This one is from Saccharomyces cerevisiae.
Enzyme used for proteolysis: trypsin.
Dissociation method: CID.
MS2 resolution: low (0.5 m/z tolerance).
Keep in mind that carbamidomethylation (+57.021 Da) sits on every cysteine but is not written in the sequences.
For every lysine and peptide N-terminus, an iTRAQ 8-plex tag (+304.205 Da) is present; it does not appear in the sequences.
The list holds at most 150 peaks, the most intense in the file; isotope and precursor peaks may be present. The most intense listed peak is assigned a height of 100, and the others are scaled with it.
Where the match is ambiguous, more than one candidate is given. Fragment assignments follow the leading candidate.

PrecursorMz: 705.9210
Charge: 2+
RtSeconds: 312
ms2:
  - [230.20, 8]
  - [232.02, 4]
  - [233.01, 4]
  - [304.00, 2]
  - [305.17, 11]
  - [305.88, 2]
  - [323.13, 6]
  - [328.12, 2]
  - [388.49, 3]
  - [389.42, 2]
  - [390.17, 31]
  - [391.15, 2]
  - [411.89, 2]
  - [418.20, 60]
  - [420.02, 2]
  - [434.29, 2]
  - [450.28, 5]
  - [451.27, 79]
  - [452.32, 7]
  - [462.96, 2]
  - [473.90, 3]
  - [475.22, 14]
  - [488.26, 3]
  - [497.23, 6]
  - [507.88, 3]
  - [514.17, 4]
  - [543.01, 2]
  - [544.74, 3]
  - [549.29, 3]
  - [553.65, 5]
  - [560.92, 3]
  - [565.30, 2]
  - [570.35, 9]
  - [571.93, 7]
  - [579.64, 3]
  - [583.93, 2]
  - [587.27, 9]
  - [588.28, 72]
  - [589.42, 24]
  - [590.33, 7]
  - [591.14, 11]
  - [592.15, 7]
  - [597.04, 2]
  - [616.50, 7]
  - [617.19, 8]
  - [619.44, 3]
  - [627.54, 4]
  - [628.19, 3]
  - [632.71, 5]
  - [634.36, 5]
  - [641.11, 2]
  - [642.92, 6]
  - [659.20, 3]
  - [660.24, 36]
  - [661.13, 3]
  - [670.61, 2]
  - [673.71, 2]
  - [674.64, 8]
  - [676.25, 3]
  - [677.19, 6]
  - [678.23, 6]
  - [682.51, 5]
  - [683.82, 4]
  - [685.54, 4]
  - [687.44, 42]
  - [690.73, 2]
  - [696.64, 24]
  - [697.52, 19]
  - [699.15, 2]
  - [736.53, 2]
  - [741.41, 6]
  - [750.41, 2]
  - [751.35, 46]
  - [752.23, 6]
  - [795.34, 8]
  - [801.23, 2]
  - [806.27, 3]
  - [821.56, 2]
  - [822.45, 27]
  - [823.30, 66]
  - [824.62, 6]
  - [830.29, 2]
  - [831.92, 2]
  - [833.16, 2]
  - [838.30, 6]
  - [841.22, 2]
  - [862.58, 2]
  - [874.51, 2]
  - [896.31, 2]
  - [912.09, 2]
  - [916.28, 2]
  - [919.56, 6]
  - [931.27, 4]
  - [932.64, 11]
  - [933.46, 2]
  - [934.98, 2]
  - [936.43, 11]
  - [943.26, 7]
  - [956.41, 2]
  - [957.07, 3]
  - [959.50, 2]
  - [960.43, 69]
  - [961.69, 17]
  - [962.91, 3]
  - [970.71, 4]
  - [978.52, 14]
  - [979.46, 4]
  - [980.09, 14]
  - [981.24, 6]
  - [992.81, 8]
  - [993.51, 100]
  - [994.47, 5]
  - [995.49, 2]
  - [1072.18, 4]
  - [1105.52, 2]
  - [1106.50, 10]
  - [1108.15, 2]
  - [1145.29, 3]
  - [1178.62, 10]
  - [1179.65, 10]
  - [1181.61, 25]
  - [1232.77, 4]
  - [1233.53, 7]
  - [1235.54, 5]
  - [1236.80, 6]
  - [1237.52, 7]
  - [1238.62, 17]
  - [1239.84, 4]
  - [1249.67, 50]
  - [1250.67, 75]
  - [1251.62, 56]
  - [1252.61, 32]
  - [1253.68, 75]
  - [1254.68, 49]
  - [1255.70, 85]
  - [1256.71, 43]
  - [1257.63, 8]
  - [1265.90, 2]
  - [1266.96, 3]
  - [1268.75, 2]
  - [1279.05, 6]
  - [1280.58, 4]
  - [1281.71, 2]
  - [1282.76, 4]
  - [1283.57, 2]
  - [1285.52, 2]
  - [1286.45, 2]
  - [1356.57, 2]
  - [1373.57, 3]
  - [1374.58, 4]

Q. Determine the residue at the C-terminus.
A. K (lysine).

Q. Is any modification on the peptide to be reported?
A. None.

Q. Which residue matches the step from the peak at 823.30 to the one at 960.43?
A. The gap equals 137.13 and corresponds to histidine (H), which has a residue mass of 137.06.

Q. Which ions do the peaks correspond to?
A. [(993.51, "y6"), (451.27, "y1"), (588.28, "y2"), (960.43, "b6"), (823.30, "b5"), (418.20, "b1"), (751.35, "y3"), (660.24, "b4"), (390.17, "a1"), (822.45, "y4"), (696.64, "p-H2O++"), (475.22, "b2"), (936.43, "y5"), (570.35, "y2-H2O"), (795.34, "a5"), (452.32, "y1 iso1"), (752.23, "y3 iso1"), (994.47, "y6 iso1"), (806.27, "b5-NH3"), (661.13, "b4 iso1")]

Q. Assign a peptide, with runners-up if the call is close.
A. {"IGNAYHK": "99%"}

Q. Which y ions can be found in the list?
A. y1, y2, y3, y4, y5 and y6.

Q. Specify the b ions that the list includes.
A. b1, b2, b4, b5 and b6.

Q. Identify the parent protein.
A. Heat shock protein STI1 (STI1, P15705), residues 342 to 348.

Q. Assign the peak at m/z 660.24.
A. The ion at m/z 660.24 is b4, corresponding to the first 4 residues (IGNA), charge 1+.